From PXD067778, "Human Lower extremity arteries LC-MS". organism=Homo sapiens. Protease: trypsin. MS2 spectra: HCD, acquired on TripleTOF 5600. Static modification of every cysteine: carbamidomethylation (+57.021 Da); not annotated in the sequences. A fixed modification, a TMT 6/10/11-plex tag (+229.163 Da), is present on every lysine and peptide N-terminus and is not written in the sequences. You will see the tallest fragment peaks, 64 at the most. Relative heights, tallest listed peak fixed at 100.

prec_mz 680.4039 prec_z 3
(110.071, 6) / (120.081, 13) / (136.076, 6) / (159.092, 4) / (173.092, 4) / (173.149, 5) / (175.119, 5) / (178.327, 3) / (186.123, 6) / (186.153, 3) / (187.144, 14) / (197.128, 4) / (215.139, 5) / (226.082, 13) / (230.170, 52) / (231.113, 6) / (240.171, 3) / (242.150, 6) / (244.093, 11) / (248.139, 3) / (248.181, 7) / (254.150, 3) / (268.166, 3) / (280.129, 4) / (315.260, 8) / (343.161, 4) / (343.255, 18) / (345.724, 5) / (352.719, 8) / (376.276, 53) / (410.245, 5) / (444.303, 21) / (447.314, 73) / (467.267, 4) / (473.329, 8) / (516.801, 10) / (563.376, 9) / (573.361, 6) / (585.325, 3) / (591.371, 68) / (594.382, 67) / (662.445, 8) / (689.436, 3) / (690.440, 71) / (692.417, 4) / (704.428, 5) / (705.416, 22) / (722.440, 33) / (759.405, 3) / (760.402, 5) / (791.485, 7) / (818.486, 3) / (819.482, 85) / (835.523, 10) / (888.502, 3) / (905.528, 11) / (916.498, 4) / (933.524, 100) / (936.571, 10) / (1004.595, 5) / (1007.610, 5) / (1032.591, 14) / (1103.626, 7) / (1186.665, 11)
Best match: ITFVENVATLQFAK, 99%
Molecular formula: C90[13C]8H157N19[15N]2O25
Calculated monoisotopic mass: 2038.1869 Da
Error: +1.5 ppm
Matched intensity: 87%
Backbone bonds with an ion: 13 of 13
Measured neutral mass: 2038.190 Da
Residues the ladder does not order: none
Fragment annotation: {"y(1)": 376.28, "y(2)": 447.31, "y(3)": 594.38, "y(4)": 722.44, "y(5)": 835.52, "y(6)": 936.57, "y(7)": 1007.61, "b(1)": 343.26, "b(2)": 444.30, "b(3)": 591.37, "b(4)": 690.44, "b(5)": 819.48, "b(6)": 933.52, "b(7)": 1032.59, "b(8)": 1103.63, "y(4)-H2O": 704.43, "y(4)-NH3": 705.42, "b(3)-H2O": 573.36, "b(6)-NH3": 916.50, "b(9)-H2O": 1186.67, "a(1)": 315.26, "a(3)": 563.38, "a(4)": 662.45, "a(5)": 791.49, "a(6)": 905.53, "a(7)": 1004.60, "internal AT": 173.09, "internal TL-CO": 187.14, "internal TL-H2O": 197.13, "internal TL": 215.14, "internal EN-H2O": 226.08, "internal LQ": 242.15, "internal EN": 244.09, "internal VEN": 343.16, "Imm-F": 120.08, "intact tag": 230.17}